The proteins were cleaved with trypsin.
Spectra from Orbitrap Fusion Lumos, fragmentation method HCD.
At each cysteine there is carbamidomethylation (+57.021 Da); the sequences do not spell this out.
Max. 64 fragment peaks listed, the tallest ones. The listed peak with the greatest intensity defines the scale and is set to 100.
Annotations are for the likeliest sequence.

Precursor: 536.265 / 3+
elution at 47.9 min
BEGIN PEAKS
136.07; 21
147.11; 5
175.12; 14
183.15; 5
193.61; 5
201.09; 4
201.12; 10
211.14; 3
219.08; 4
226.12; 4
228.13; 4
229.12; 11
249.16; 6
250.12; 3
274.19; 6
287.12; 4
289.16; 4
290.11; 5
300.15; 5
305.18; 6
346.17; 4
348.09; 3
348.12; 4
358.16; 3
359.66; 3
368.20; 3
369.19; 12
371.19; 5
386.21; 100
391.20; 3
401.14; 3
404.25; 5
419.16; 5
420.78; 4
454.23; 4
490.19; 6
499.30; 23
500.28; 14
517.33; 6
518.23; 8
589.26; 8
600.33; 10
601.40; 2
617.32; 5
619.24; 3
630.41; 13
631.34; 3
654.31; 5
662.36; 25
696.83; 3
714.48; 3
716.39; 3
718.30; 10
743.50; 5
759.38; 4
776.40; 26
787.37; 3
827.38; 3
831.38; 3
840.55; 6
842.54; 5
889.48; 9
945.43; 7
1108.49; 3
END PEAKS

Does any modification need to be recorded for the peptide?
Yes; oxidation on M5.

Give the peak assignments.
136.07 = Y immonium, 175.12 = y1, 183.15 = int IP-CO, 193.61 = y3++, 201.09 = int EA, 201.12 = a2, 211.14 = int IP, 219.08 = int AM[Oxidation], 228.13 = int LN, 229.12 = b2, 289.16 = y2, 290.11 = int AAM[Oxidation], 300.15 = b3, 348.12 = int M[Oxidation]AE, 368.20 = y3-H2O, 369.19 = y3-NH3, 371.19 = b4, 386.21 = y3, 391.20 = int LNY, 419.16 = int EAAM[Oxidation], 454.23 = b5-CH4SO, 499.30 = y4, 518.23 = b5, 589.26 = b6, 654.31 = b7-CH4SO, 662.36 = y5, 718.30 = b7, 759.38 = y6-NH3, 776.40 = y6, 831.38 = b8, 889.48 = y7, 945.43 = b9, 1108.49 = b10

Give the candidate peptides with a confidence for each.
VEAAM[Oxidation]AELNYIPNR
Est. probability: 99%